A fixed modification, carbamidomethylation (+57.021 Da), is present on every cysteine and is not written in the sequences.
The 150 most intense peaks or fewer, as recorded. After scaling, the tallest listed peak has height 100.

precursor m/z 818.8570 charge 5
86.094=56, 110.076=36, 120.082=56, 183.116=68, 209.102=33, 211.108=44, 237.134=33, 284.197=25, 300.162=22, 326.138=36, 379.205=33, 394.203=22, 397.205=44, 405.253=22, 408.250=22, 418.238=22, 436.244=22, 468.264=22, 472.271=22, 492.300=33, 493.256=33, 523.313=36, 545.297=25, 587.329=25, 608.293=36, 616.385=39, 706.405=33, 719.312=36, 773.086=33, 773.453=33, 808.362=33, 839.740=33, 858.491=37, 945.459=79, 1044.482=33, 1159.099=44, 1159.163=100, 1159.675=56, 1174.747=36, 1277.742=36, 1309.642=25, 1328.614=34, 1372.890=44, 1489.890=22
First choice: [Gln->pyro-Glu]-QVDVPTLTGAFGILAAHVPTLQVLRPGLVVVHAEDGTTSK [60%]
Observed mass: 4089.249 Da
Peak annotations:
  1159.16 y22²⁺
  183.12 a2
  86.09 imm(L/I)
  120.08 imm(F)
  211.11 b2
  326.14 b3
  608.29 y6
  719.31 y7-H2O
  493.26 y5
  773.09 y22³⁺
  808.36 y8
  1044.48 y10
  284.20 int GIL
  436.24 y4
  418.24 y4-H2O

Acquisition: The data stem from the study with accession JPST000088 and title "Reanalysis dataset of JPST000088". Species of origin: Homo sapiens. Enzymatic digestion was performed using trypsin. Measurements were performed with TripleTOF 5600 as the instrument.